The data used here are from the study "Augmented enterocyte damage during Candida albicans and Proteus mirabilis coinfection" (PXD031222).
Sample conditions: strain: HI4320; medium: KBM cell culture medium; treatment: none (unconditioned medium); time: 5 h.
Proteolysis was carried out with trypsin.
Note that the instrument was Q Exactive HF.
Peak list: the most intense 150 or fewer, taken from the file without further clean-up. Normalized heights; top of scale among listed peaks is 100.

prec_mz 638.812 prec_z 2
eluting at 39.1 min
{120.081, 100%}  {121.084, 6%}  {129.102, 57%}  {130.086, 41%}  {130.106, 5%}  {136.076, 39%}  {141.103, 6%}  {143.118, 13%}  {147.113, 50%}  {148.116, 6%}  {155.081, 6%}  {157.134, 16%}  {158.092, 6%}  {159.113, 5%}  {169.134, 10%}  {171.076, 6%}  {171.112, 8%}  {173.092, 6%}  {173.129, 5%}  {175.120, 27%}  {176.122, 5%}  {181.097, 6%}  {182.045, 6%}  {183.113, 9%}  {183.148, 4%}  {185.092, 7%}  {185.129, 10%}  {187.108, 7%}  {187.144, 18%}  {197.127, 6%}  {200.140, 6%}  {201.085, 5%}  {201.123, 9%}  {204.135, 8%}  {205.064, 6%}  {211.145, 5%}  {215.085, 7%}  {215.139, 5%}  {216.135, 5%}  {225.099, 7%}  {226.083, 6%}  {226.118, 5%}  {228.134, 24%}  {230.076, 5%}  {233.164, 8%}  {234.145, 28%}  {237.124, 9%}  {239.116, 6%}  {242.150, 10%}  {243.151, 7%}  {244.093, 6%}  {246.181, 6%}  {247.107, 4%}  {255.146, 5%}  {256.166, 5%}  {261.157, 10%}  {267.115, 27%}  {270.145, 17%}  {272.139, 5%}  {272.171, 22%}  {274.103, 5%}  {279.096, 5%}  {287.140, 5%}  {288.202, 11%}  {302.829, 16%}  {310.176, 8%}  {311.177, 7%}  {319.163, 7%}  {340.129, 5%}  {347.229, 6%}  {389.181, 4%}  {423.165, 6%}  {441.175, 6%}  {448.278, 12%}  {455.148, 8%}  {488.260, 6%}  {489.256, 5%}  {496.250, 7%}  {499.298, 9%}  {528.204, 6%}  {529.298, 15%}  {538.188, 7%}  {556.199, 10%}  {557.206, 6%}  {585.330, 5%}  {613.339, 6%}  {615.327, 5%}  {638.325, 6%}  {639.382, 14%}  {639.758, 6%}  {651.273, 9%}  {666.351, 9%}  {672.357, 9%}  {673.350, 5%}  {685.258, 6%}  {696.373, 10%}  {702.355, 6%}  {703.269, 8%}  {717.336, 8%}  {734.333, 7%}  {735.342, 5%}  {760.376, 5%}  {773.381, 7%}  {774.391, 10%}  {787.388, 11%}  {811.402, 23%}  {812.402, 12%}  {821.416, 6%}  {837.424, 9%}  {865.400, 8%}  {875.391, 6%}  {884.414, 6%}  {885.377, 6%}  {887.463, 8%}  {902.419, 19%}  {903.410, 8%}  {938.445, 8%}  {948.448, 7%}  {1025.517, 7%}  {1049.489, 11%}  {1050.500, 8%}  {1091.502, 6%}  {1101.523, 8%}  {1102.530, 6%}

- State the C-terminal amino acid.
  K, that is, lysine.

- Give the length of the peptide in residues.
  The peptide has 12 residues.

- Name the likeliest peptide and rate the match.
  GGLFDDSHTLSK (confident, 99%)

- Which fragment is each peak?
  120.08: immonium F | 121.08: immonium F 13C | 129.10: y1-18 | 130.09: y1-17 | 130.11: y1-18 13C | 147.11: y1 | 148.12: y1 13C | 200.14: a3 | 216.14: y2-18 | 228.13: b3 | 234.15: y2 | 347.23: y3 | 441.18: int. DSHT | 448.28: y4 | 455.15: int. DDSH | 585.33: y5 | 787.39: y7 | 884.41: y8-18 | 902.42: y8 | 1049.49: y9 | 1050.50: y9 13C

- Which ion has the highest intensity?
  The ion immonium F gives the peak at m/z 120.081; it corresponds to the immonium ion of phenylalanine.

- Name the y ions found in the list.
  y1, y2, y3, y4, y5, y7, y8 and y9.